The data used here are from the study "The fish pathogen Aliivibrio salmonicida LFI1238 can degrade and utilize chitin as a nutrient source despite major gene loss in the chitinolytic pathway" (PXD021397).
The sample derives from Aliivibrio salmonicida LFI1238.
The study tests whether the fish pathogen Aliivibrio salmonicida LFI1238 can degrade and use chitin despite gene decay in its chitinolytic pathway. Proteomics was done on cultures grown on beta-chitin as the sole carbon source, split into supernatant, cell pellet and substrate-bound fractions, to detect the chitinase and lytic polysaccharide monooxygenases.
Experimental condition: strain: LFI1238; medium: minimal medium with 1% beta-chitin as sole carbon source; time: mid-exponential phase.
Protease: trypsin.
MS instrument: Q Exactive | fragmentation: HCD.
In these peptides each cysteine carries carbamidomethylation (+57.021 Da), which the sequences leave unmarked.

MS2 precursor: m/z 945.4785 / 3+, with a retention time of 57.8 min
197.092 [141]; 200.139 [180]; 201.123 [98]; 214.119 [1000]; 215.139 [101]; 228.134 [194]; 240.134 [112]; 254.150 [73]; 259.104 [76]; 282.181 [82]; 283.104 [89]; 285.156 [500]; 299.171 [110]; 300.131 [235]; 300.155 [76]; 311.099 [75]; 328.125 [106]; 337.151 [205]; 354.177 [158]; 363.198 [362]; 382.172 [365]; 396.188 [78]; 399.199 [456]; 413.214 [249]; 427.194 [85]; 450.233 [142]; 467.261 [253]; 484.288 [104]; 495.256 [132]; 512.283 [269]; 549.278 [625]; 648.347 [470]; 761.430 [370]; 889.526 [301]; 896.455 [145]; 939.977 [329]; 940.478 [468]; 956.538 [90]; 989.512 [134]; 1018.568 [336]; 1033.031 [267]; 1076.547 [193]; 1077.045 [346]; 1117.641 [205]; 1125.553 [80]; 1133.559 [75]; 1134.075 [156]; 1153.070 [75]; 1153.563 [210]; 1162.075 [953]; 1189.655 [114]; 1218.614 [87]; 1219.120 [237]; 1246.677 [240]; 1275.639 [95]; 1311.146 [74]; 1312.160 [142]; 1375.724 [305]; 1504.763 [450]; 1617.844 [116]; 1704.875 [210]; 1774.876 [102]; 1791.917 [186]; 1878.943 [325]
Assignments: 197.092 (b(2)-17), 200.139 (NI-28 internal), 201.123 (SI internal), 214.119 (b(2)), 228.134 (NI internal), 259.104 (GNS internal), 285.156 (b(3)), 299.171 (ANI internal), 300.131 (NAN internal), 363.198 (y(3)), 382.172 (b(4)-17), 399.199 (b(4)), 413.214 (NANI internal), 484.288 (a(5)), 495.256 (b(5)-17), 512.283 (b(5)), 549.278 (y(4)), 648.347 (y(5)), 761.430 (y(6)), 889.526 (y(7)), 896.455 (y(15)^2), 939.977 (y(16)^2), 940.478 (y(16)^2 M+1), 989.512 (y(17)^2), 1018.568 (y(8)), 1033.031 (y(18)^2), 1076.547 (y(19)^2), 1077.045 (y(19)^2 M+1), 1117.641 (y(9)), 1133.559 (y(20)^2), 1153.070 (y(21)-18^2), 1153.563 (y(21)-17^2), 1162.075 (y(21)^2), 1218.614 (y(22)^2), 1219.120 (y(22)^2 M+1), 1246.677 (y(10)), 1275.639 (y(23)^2), 1311.146 (y(24)^2), 1375.724 (y(11)), 1504.763 (y(12)), 1617.844 (y(13)), 1704.875 (y(14)), 1774.876 (y(15)-17), 1791.917 (y(15)), 1878.943 (y(16))
Best candidate: VNANIGNSSVSSSIEEEVEKLVWSTR (0.99)
Modified residues: none
Formula: C120H196N34O45
Calculated mass: 2833.4094 Da
Explained intensity: 85%
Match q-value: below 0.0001
Observed mass: 2833.414 Da